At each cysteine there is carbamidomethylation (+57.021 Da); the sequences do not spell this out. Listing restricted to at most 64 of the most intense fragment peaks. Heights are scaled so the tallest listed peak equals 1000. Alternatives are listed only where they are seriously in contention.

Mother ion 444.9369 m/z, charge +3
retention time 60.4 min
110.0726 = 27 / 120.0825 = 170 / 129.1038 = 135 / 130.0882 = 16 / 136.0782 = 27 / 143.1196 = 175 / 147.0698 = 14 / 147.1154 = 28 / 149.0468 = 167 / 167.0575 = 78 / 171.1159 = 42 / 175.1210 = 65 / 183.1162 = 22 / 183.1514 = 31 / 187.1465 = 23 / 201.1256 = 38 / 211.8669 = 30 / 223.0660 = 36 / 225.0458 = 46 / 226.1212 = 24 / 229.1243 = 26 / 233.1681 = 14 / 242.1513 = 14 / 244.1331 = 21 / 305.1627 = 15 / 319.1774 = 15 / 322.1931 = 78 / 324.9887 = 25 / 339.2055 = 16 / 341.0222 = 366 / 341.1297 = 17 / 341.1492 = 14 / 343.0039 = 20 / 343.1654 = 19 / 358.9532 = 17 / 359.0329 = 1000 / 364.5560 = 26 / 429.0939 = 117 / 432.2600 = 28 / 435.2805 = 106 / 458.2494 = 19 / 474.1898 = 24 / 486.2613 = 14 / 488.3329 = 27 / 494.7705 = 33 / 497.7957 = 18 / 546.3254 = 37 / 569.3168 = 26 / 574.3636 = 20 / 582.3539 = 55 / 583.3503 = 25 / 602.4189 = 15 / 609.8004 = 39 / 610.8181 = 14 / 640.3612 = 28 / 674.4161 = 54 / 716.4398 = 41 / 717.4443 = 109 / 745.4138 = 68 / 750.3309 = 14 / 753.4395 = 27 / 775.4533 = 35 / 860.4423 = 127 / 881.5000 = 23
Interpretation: AGLPLQLAHLGSR (fairly high, 90%)
PTMs: none | Chemical formula: C59H101N19O16 | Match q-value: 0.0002 | Source protein: Testis-expressed protein 10 (TEX10, Q9NXF1) | Measured neutral mass: 1331.789 Da | Stretches of unproven order: A1-L3, G11-S12
Peak identities: 175.12 (y1) | 546.33 (y10^2+) | 432.26 (y4) | 640.36 (y6) | 753.44 (y7) | 110.07 (Imm-H) | 569.32 (y5) | 881.50 (y8) | 497.80 (y9^2+) | 339.21 (b4) | 319.18 (y3) | 242.15 (b3)

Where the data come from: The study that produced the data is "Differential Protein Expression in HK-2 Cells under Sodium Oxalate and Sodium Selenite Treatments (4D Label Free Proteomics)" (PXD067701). Derived from Homo sapiens. Sample conditions: strain: HK-2; material: cells; treatment: sodium oxalate. Enzyme used for proteolysis: trypsin. Peptides were fragmented with HCD and the spectra were recorded on Q Exactive.